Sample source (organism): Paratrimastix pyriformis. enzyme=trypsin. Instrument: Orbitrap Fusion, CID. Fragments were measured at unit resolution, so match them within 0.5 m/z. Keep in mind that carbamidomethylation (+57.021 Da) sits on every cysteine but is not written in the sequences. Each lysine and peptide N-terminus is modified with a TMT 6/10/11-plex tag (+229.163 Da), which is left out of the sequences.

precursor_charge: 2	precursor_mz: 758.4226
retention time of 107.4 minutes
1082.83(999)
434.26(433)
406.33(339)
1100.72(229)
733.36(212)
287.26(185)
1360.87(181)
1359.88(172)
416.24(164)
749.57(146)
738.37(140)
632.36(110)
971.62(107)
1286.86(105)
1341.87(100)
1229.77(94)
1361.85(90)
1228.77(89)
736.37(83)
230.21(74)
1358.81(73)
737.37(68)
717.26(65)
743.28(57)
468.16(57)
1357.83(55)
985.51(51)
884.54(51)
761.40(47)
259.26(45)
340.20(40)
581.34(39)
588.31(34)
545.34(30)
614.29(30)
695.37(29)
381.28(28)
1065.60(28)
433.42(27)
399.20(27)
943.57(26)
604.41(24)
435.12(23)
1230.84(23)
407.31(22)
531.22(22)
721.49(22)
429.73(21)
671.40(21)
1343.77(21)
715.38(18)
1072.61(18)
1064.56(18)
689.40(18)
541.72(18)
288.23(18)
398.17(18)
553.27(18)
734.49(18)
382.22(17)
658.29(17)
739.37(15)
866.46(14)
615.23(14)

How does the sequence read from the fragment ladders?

The neutral mass of the precursor (m/z 758.4226, 2+) is 1514.831 Da.

Stepping through the y ions from the C-terminus, beginning from water plus a proton (19.018):
y ion 545.34: +526.32 = a gap that this step does not resolve
y ion 884.54: +339.20 = a gap that this step does not resolve
y ion 985.51: +100.97 = T
y ion 1082.83: +97.32 = P
y ion 1229.77: +146.94 = F
Delta mass, final y ion to intact peptide (MH+): 286.07 = G with the terminal +229.16

For the b series, read from the N-terminus and start from a proton (1.007):
b1 287.26: +286.25 = G with the terminal +229.16
b2 434.26: +147.00 = F
b3 531.22: +96.96 = P
b4 632.36: +101.14 = T
b5 761.40: +129.04 = E
b7 971.62: +210.22 = a gap, perhaps L/I + P
b8 1100.72: +129.10 = E
b9 1228.77: +128.05 = Q
b10 1341.87: +113.10 = L/I
Difference between MH+ less water and the last b ion: 155.96 = R

Reading, N- to C-terminus: GFPTE[210.22]EQLR (unresolved stretches are given as masses). L = Leu or Ile.

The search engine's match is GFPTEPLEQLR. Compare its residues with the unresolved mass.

210.22 Da is PL, whose residues add up to 210.137.
Total: 1514.830 Da calculated, 1514.831 Da from the precursor.

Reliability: 99%
Labelled peaks:
m/z 545.34: y4+
m/z 884.54: y7+
m/z 985.51: y8+
m/z 1082.83: y9+
m/z 1229.77: y10+
m/z 287.26: b1+
m/z 434.26: b2+
m/z 531.22: b3+
m/z 632.36: b4+
m/z 761.40: b5+
m/z 971.62: b7+
m/z 1100.72: b8+
m/z 1228.77: b9+
m/z 1341.87: b10+
m/z 399.20: y3-NH3+
m/z 738.37: y6-NH3+
m/z 1065.60: y9-NH3+
m/z 614.29: b4-H2O+
m/z 259.26: a1+
m/z 406.33: a2+
m/z 604.41: a4+
m/z 943.57: a7+
m/z 416.24: y3+ or b2-H2O+
m/z 749.57: prec-H2O++
m/z 435.12: b2+ isotope
m/z 615.23: b4-H2O+ isotope
m/z 739.37: y6-NH3+ isotope
m/z 1230.84: y10+ isotope